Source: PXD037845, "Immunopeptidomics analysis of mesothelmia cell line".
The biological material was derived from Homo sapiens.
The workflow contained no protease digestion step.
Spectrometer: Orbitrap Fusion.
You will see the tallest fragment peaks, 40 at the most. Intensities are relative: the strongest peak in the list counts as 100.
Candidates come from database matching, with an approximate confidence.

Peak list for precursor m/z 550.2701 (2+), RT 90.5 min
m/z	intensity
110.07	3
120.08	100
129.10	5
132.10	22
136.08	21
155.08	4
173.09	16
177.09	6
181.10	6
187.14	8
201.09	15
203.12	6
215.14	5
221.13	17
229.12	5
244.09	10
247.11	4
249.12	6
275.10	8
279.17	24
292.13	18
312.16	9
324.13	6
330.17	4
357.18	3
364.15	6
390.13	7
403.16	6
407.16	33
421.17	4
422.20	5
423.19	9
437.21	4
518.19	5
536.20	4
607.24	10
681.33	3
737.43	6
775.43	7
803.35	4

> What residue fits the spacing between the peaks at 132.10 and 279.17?
A gap of 147.07 fits phenylalanine (F), residue mass 147.07.

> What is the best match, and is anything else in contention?
AEYQDLTFL, near certain

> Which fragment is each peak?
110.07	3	?
120.08	100	imm F
129.10	5	?
132.10	22	y1
136.08	21	imm Y
155.08	4	?
173.09	16	a2
177.09	6	?
181.10	6	?
187.14	8	internal LT-CO
201.09	15	b2
203.12	6	?
215.14	5	internal LT
221.13	17	internal TF-CO
229.12	5	internal DL
244.09	10	internal QD
247.11	4	?
249.12	6	internal TF
275.10	8	?
279.17	24	y2
292.13	18	internal YQ
312.16	9	internal DLT-H2O
324.13	6	?
330.17	4	internal DLT
357.18	3	internal QDL
364.15	6	b3
390.13	7	?
403.16	6	internal EYQ-H2O
407.16	33	internal YQD
421.17	4	internal EYQ
422.20	5	?
423.19	9	?
437.21	4	?
518.19	5	?
536.20	4	internal EYQD
607.24	10	b5
681.33	3	?
737.43	6	?
775.43	7	?
803.35	4	b7-H2O

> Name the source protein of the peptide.
Calcium and integrin-binding protein 1 (CIB1, Q99828), residues 14 to 22.

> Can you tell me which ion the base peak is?
mz=120.08; ion=imm F; description=the immonium ion of phenylalanine